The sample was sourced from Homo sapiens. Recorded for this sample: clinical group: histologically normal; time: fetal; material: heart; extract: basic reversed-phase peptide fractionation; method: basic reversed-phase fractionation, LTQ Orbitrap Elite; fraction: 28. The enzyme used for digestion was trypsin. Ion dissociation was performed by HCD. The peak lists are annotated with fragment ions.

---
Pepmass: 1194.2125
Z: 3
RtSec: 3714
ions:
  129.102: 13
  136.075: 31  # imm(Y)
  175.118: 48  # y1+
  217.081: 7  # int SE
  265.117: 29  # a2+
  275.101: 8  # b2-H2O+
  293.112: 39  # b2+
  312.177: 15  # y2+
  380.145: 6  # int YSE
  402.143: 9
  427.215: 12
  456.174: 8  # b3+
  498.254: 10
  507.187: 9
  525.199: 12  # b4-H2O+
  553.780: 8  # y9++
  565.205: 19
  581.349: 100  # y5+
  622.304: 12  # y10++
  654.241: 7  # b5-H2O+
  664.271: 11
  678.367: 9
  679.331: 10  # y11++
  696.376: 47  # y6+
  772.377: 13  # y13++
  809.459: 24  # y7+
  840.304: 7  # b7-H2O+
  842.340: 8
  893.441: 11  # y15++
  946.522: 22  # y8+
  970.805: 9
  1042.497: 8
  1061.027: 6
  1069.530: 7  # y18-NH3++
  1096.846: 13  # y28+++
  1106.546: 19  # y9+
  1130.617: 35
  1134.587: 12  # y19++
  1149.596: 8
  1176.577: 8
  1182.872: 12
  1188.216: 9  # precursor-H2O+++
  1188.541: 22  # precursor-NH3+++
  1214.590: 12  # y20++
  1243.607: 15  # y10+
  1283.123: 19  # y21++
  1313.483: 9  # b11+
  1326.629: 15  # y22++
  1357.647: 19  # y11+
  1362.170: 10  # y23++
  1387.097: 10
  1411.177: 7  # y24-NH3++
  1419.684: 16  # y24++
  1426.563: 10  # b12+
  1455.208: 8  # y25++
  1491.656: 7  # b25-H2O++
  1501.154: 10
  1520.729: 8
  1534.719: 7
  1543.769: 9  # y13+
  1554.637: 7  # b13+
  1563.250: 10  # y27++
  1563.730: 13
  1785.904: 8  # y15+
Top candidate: EYYSEADASHC(cam)IQQILESVNHC(cam)HLN(deam)GIVHR
ID confidence: 99%
Mods: carbamidomethylation on C11, carbamidomethylation on C22 and deamidation on N25
Error: -2.9 ppm
Explained intensity: 76%
Bond coverage: 22 of 29
Organism: Homo sapiens
Residues whose order the peaks leave open: E1-Y2, S4-E5, Q14-I15, L16-E17, S18-V19, G26-V28